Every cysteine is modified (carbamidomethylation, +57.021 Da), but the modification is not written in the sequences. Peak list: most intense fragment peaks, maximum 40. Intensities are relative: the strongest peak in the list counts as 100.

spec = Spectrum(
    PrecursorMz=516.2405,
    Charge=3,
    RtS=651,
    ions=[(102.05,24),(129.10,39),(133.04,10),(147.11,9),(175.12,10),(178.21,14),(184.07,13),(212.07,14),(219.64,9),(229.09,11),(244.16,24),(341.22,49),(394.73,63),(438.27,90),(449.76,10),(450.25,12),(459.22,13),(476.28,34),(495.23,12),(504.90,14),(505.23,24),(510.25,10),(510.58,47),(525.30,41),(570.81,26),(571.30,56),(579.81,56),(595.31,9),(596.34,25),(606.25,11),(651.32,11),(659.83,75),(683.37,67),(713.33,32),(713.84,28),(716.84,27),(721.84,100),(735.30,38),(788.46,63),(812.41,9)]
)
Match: KSNEM(ox)EESASPPPK
Match confidence: 0.99
Chemical formula: C63H103N17O26S
Precursor error: +1.0 ppm
Bond coverage: 10 of 13
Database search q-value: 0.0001
Observed mass: 1545.700 Da
Assignments:
- imm E, 102.05
- y1-H2O, 129.10
- y1, 147.11
- y4²⁺, 219.64
- y2, 244.16
- y3, 341.22
- y4, 438.27
- b4, 459.22
- prec-NH3³⁺, 510.58
- y5, 525.30
- y6, 596.34
- b5, 606.25
- y7, 683.37
- b6, 735.30
- y8, 812.41

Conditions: The sample: run type: standard; material: synthetic tryptic peptide pool. Peptides were fragmented with HCD and the spectra were recorded on Orbitrap Fusion ETD. Sample: chemically synthesised peptides.